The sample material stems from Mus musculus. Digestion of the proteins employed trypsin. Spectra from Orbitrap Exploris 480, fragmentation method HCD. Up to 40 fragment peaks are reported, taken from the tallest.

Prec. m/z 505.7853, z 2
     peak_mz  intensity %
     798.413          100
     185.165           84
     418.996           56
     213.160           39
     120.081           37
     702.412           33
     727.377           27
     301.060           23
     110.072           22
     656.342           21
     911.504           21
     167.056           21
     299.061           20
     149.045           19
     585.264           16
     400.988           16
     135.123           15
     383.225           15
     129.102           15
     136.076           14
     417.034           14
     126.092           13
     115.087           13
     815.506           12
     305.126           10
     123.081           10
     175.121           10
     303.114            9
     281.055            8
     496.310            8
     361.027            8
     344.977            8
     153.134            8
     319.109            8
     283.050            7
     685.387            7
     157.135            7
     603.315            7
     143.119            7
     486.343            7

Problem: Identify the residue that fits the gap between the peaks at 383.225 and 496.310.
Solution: The interval measures 113.085 and matches leucine or isoleucine (L/I), residue mass 113.084.

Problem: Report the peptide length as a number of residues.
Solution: Its length is 9 residues.

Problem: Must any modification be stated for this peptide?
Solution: Yes, this peptide carries carbamidomethylation on C5 and a heavy SILAC label on K9.

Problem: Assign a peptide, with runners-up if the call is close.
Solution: VLAAC[Carbamidomethyl]LTEK[Label:13C(6)]
Estimated probability: 99%

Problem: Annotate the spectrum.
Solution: 135.123 -> y1-H2O, 153.134 -> y1, 185.165 -> a2, 213.160 -> b2, 303.114 -> int AAC[Carbamidomethyl], 383.225 -> y3, 496.310 -> y4, 656.342 -> y5, 727.377 -> y6, 798.413 -> y7, 911.504 -> y8

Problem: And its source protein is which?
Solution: 17-beta-hydroxysteroid dehydrogenase type 6 (Hsd17b6, Q9R092), residues 56 to 64; it is shared, with other genes numbering 7.